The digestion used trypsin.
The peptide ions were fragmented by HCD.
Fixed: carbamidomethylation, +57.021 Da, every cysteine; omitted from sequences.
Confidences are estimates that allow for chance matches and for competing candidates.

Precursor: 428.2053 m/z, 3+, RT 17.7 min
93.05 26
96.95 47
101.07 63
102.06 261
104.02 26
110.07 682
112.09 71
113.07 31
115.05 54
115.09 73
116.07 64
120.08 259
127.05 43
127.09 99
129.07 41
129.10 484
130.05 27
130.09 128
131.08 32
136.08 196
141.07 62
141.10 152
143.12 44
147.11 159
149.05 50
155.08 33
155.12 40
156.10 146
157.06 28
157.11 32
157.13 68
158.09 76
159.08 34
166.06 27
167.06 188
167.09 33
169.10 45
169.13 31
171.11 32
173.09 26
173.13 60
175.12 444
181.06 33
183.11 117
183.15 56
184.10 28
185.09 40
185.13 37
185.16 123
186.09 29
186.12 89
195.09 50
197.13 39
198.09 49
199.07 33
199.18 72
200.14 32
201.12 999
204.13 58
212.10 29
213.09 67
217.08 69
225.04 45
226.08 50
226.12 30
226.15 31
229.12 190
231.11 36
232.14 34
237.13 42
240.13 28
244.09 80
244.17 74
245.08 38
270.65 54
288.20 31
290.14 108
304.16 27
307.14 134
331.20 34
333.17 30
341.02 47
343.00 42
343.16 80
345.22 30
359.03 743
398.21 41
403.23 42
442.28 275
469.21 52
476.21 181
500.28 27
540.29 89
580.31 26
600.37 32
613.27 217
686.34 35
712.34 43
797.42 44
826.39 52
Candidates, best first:
- DIVENVHGEDR (99%)
Modifications: none
Bond coverage: 7 of 10
Precursor neutral mass: 1281.594 Da
Order not fixed by the main ion series: D1-I2, V3-E4, G8-E9
Assigned peaks: 102.06 E immonium | 110.07 H immonium | 112.09 R-17 immonium | 157.11 y1-18 | 158.09 y1-17 | 175.12 y1 | 201.12 a2 | 229.12 b2 | 290.14 y2 | 307.14 y5^2 | 343.16 int(VEN) | 476.21 y4 | 613.27 y5 | 712.34 y6 | 826.39 y7